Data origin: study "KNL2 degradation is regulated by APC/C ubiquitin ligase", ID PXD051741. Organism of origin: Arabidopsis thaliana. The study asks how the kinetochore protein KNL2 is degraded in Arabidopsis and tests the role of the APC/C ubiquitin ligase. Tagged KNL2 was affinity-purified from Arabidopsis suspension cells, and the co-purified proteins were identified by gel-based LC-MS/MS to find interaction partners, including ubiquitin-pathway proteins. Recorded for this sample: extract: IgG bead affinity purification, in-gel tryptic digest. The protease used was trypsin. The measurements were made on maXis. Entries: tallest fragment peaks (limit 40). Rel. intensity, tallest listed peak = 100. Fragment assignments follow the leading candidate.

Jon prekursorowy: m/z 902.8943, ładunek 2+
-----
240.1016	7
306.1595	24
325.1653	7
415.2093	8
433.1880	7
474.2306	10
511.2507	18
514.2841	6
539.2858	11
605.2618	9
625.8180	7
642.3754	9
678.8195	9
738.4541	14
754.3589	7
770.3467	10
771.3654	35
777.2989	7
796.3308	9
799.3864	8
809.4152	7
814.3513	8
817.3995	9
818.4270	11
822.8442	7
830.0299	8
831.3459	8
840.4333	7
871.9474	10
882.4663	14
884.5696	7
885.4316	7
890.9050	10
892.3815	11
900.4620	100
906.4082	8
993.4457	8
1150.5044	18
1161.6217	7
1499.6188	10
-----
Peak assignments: 306.1595: y(2)+, 771.3654: b(7)+, 1150.5044: b(10)+, 1499.6188: b(13)+
Suggested sequence: VREEAADTYDSFDMR (prob. 60%)